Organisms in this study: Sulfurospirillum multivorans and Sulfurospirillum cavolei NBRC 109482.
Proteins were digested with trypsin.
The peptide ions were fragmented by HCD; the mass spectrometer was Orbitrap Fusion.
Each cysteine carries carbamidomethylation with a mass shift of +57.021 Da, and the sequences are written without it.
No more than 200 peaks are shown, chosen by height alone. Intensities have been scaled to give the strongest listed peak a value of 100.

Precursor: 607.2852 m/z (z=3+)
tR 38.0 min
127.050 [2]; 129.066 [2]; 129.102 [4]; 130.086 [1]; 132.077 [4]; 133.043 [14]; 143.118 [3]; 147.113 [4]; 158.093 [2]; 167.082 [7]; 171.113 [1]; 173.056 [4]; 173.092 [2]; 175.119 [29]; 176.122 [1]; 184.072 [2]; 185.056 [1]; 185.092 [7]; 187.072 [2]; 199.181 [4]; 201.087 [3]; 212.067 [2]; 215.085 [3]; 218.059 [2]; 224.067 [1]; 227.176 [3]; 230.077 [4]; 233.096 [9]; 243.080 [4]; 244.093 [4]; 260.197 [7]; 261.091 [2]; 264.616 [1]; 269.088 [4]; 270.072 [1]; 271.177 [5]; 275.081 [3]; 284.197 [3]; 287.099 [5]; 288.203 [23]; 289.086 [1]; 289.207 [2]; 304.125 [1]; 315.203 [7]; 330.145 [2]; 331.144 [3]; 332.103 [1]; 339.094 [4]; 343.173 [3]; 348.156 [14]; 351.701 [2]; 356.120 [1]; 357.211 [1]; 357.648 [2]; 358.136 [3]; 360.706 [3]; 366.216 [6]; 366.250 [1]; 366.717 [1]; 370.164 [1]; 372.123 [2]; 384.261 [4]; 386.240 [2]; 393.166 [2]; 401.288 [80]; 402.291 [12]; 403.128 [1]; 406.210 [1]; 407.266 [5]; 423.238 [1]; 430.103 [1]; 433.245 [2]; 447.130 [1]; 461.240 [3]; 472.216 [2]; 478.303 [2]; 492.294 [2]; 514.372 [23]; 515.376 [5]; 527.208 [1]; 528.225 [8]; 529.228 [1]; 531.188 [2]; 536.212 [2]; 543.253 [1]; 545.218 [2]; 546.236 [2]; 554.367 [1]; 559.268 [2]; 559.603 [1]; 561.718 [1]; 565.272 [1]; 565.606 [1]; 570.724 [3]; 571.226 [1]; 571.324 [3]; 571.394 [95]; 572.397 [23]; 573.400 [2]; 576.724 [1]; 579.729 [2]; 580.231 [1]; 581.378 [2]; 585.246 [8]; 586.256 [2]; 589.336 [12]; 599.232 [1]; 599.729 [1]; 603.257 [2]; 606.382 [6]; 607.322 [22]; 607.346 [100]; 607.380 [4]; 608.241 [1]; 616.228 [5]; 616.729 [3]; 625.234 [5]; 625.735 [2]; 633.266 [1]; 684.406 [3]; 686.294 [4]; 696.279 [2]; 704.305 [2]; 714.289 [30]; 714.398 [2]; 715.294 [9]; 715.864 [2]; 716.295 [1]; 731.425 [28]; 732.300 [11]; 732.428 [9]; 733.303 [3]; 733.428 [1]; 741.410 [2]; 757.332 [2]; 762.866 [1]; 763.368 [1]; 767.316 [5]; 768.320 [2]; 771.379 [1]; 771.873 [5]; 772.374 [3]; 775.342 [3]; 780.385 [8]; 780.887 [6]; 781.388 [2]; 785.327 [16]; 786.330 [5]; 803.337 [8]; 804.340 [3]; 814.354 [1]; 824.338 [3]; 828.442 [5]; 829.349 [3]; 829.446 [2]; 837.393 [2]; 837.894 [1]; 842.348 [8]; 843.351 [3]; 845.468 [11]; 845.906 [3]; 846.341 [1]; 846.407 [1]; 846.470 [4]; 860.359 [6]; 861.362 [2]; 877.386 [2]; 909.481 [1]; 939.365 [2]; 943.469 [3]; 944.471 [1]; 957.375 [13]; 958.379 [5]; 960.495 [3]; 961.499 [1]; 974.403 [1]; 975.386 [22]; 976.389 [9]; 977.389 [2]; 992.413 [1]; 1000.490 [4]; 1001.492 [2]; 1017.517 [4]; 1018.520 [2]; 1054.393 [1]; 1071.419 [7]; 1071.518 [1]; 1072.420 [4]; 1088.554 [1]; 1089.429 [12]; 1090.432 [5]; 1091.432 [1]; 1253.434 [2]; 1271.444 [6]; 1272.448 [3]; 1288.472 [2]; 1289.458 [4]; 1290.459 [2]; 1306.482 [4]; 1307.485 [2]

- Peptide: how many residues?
  16 residues long.

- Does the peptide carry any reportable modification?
  Nope.

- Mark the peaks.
  m/z 175.119: y1
m/z 288.203: y2
m/z 401.288: y3
m/z 514.372: y4
m/z 571.394: y5
m/z 731.425: y6
m/z 366.216: y6++
m/z 845.468: y7
m/z 423.238: y7++
m/z 960.495: y8
m/z 1017.517: y9
m/z 1088.554: y10
m/z 715.864: y13++
m/z 780.385: y14++
m/z 845.906: y15++
m/z 261.091: b2
m/z 546.236: b4
m/z 603.257: b5
m/z 732.300: b6
m/z 803.337: b7
m/z 860.359: b8
m/z 975.386: b9
m/z 1089.429: b10
m/z 545.218: b10++
m/z 625.234: b11++
m/z 1306.482: b12
m/z 158.093: y1-NH3
m/z 271.177: y2-NH3
m/z 384.261: y3-NH3
m/z 554.367: y5-NH3
m/z 714.398: y6-NH3
m/z 828.442: y7-NH3
m/z 943.469: y8-NH3
m/z 1000.490: y9-NH3
m/z 1071.518: y10-NH3
m/z 771.379: y14-H2O++
m/z 771.873: y14-NH3++
m/z 837.393: y15-NH3++
m/z 243.080: b2-H2O
m/z 372.123: b3-H2O
m/z 528.225: b4-H2O
m/z 264.616: b4-H2O++
m/z 585.246: b5-H2O
m/z 714.289: b6-H2O
m/z 357.648: b6-H2O++
m/z 358.136: b6-NH3++
m/z 785.327: b7-H2O
m/z 393.166: b7-H2O++
m/z 842.348: b8-H2O
m/z 957.375: b9-H2O
m/z 1071.419: b10-H2O
m/z 536.212: b10-H2O++
m/z 616.228: b11-H2O++
m/z 1288.472: b12-H2O
m/z 1289.458: b12-NH3
m/z 233.096: a2
m/z 704.305: a6
m/z 775.342: a7
m/z 129.066: int. AG
m/z 143.118: int. GI-CO
m/z 171.113: int. GI
m/z 173.056: int. GD
m/z 173.092: int. EA-CO
m/z 187.072: int. GE
m/z 199.181: int. IL-CO
m/z 201.087: int. EA
m/z 218.059: int. CG
m/z 227.176: int. IL
m/z 230.077: int. DN
m/z 244.093: int. AGD
m/z 275.081: int. NC
m/z 284.197: int. GIL
m/z 287.099: int. GDN
m/z 331.144: int. CGI
m/z 332.103: int. NCG
m/z 343.173: int. ERG
m/z 447.130: int. GDNC
m/z 472.216: int. ERGE
m/z 133.043: imm(C(cam))
m/z 176.122: y1 isotope
m/z 289.207: y2 isotope
m/z 366.717: y6++ isotope
m/z 402.291: y3 isotope
m/z 515.376: y4 isotope
m/z 529.228: b4-H2O isotope
m/z 572.397: y5 isotope
m/z 573.400: y5 2nd isotope
m/z 616.729: b11-H2O++ isotope
m/z 625.735: b11++ isotope
m/z 715.294: b6-H2O isotope
m/z 716.295: b6-H2O 2nd isotope
m/z 732.428: y6 isotope
m/z 733.303: b6 isotope
m/z 733.428: y6 2nd isotope
m/z 772.374: y14-NH3++ isotope
m/z 780.887: y14++ isotope
m/z 781.388: y14++ 2nd isotope
m/z 786.330: b7-H2O isotope
m/z 804.340: b7 isotope
m/z 829.446: y7-NH3 isotope
m/z 837.894: y15-NH3++ isotope
m/z 843.351: b8-H2O isotope
m/z 846.407: y15++ isotope
m/z 861.362: b8 isotope
m/z 944.471: y8-NH3 isotope
m/z 958.379: b9-H2O isotope
m/z 961.499: y8 isotope
m/z 976.389: b9 isotope
m/z 977.389: b9 2nd isotope
m/z 1001.492: y9-NH3 isotope
m/z 1018.520: y9 isotope
m/z 1072.420: b10-H2O isotope
m/z 1090.432: b10 isotope
m/z 1091.432: b10 2nd isotope
m/z 1290.459: b12-NH3 isotope
m/z 1307.485: b12 isotope

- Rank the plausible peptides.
  EMERGEAGDNCGILLR
Estimated confidence: secure
Not ruled out: none

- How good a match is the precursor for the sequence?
  The calculated m/z is 607.2857, so the error is -0.8 ppm.

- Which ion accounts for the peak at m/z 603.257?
  m/z 603.257 is due to b5, that is, the first 5 residues (EMERG), charge 1+.

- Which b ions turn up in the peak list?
  b2, b4, b5, b6, b7, b8, b9, b10, b11 and b12.